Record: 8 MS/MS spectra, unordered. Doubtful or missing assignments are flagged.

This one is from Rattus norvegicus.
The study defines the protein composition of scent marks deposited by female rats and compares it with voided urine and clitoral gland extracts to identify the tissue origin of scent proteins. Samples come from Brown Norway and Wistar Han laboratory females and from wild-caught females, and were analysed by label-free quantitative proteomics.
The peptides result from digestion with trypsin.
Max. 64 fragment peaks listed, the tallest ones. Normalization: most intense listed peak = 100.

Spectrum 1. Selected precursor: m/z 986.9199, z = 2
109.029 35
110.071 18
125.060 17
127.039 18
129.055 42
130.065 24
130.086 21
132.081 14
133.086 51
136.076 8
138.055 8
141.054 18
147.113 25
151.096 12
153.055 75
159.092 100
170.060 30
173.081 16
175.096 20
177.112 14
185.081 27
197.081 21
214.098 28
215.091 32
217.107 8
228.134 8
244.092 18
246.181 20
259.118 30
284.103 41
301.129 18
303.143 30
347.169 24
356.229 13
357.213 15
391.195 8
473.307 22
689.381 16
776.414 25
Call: WNENC(cam)C(cam)FWSSEVQVK - 90%
Modifications: carbamidomethylation on C5 and carbamidomethylation on C6 | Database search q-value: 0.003 | Precursor neutral mass: 1971.825 Da | Order not shown by the fragments: W1-N2, E3-W8, S10-E11, V12-Q13
Assignments: 147.11 = y1; 246.18 = y2; 473.31 = y4; 689.38 = y6; 776.41 = y7; 301.13 = b2; 130.09 = y1-NH3; 356.23 = y3-H2O; 357.21 = y3-NH3; 284.10 = b2-NH3; 159.09 = immonium W

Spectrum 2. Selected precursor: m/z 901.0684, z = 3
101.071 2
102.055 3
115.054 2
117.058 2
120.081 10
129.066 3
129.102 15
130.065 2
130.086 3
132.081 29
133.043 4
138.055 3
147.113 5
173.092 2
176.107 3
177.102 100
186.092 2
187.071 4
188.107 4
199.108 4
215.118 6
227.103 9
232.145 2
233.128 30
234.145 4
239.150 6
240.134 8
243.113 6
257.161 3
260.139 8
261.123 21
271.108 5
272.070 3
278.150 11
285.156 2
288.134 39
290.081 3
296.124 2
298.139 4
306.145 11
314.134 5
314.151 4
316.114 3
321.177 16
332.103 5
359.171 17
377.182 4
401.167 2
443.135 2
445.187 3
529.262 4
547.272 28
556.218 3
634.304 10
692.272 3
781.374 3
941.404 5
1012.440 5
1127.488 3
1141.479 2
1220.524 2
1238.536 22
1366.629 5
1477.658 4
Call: (cam)-FTAAGEEC(cam)GNIQKPEAC(cam)FSPESSK - 75%
Precursor neutral mass: 2700.183 Da
Assignments: 147.11 = y1; 234.15 = y2; 321.18 = y3; 547.27 = y5; 634.30 = y6; 781.37 = y7; 941.40 = y8; 1012.44 = y9; 1141.48 = y10; 1238.54 = y11; 1366.63 = y12; 1127.49 = y20(2+); 306.15 = b2; 377.18 = b3; 129.10 = y1-H2O; 130.09 = y1-NH3; 529.26 = y5-H2O; 1220.52 = y11-H2O; 1477.66 = y13-NH3; 288.13 = b2-H2O; 359.17 = b3-H2O; 177.10 = a1; 278.15 = a2; 129.07 = int. AG; 173.09 = int. TA; 187.07 = int. GE; 199.11 = int. PE-CO; 227.10 = int. PE; 257.16 = int. QK; 272.07 = int. EC(cam)-H2O; 285.16 = int. GNI; 290.08 = int. EC(cam); 296.12 = int. SPE-H2O; 298.14 = int. PEA; 314.13 = int. SPE; 316.11 = int. GEE; 332.10 = int. C(cam)GN; 401.17 = int. SPES; 445.19 = int. C(cam)GNI; 692.27 = int. PEAC(cam)FS; 101.07 = immonium Q; 102.06 = immonium E; 120.08 = immonium F; 133.04 = immonium C(cam)

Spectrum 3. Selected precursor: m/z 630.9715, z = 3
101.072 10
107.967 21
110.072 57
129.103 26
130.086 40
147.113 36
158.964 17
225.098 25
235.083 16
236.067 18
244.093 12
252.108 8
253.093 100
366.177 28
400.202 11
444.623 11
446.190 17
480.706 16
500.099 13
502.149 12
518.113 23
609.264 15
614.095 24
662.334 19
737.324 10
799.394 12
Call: N(deam)HLQDQLNQHGEESIK - 90%
Modifications: deamidation on N1 | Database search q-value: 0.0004 | Protein match: Lipoprotein(a) like 2, pseudogene (Lpal2, D3ZVB6) | Organism: Rattus norvegicus | Precursor neutral mass: 1889.893 Da | Order not shown by the fragments: N1-H2, Q4-D5, L7-Q9, G11-I15
Assignments: 147.11 = y1; 662.33 = y6; 799.39 = y7; 400.20 = y7(2+); 253.09 = b2; 366.18 = b3; 609.26 = b5; 737.32 = b6; 129.10 = y1-H2O; 130.09 = y1-NH3; 235.08 = b2-H2O; 236.07 = b2-NH3; 225.10 = a2; 244.09 = int. QD; 101.07 = immonium Q; 110.07 = immonium H

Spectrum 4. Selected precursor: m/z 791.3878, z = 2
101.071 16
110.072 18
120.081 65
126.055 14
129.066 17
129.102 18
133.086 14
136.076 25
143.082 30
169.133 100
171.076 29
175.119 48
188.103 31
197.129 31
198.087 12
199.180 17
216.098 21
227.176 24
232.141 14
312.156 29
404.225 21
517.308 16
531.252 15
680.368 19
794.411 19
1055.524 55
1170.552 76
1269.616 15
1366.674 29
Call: NTPVDGGFNYIQTR - 99%
Modifications: none | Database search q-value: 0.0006 | Protein match: Prolactin-inducible protein homolog (Pip, O70417) | Organism: Rattus norvegicus | Precursor neutral mass: 1580.761 Da | Order not shown by the fragments: N1-T2, G6-F8, Q12-T13
Assignments: 175.12 = y1; 404.23 = y3; 517.31 = y4; 680.37 = y5; 794.41 = y6; 1055.52 = y9; 1170.55 = y10; 1269.62 = y11; 1366.67 = y12; 216.10 = b2; 198.09 = b2-H2O; 188.10 = a2; 169.13 = int. PV-CO; 197.13 = int. PV; 312.16 = int. PVD; 101.07 = immonium Q; 120.08 = immonium F; 136.08 = immonium Y

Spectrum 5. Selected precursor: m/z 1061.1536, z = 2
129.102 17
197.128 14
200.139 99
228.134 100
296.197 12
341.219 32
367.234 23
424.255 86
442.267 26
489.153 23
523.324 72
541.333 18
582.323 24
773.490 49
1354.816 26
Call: (cam)-GILTVIIPVGSQLPLGVIFK - 40%
Precursor neutral mass: 2120.293 Da
Assignments: 773.49 = y7; 1354.82 = y13; 228.13 = b2; 341.22 = b3; 442.27 = b4; 541.33 = b5; 129.10 = y1-H2O; 424.26 = b4-H2O; 523.32 = b5-H2O; 200.14 = a2; 197.13 = int. PV; 367.23 = int. IPVG; 582.32 = int. PVGSQL

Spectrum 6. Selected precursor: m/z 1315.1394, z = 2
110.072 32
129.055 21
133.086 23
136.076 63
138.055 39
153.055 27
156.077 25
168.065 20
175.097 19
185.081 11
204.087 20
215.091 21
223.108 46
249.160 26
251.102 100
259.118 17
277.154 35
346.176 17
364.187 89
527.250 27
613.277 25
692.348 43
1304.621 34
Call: SYIYLDTEAGVLPC(cam)NQIHTVQAH - 90%
Modifications: carbamidomethylation on C14 | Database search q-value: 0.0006 | Precursor neutral mass: 2628.264 Da | Order not shown by the fragments: S1-Y2, L5-L12, P13-I17, H18-A22
Assignments: 156.08 = y1; 692.35 = y6; 1304.62 = y11; 251.10 = b2; 364.19 = b3; 527.25 = b4; 346.18 = b3-H2O; 223.11 = a2; 249.16 = int. YI-CO; 277.15 = int. YI; 613.28 = int. PC(cam)NQI; 110.07 = immonium H; 136.08 = immonium Y

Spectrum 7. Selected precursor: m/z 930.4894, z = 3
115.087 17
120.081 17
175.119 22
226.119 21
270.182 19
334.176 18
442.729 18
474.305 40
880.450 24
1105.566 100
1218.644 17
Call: YGIVVIDEC(cam)PGVGIVLPQSFGN(deam)VSLR - 55%
Precursor neutral mass: 2788.446 Da
Assignments: 175.12 = y1; 474.31 = y4; 880.45 = y8; 1105.57 = y10; 1218.64 = y11; 334.18 = b3; 226.12 = int. PQ; 270.18 = int. GIV; 120.08 = immonium F

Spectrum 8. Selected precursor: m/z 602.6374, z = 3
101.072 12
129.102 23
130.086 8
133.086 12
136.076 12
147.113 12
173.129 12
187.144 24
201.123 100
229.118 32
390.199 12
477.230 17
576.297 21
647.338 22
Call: DIVMTQSPSSLAVSAGDK - 90%
Modifications: none | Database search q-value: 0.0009 | Protein match: Ig-like domain-containing protein (A0ABK0L243) | Organism: Rattus norvegicus | Precursor neutral mass: 1804.890 Da | Order not shown by the fragments: D1-I2, V3-L11, A15-D17
Assignments: 147.11 = y1; 390.20 = y4; 477.23 = y5; 576.30 = y6; 647.34 = y7; 229.12 = b2; 129.10 = y1-H2O; 130.09 = y1-NH3; 201.12 = a2; 101.07 = immonium Q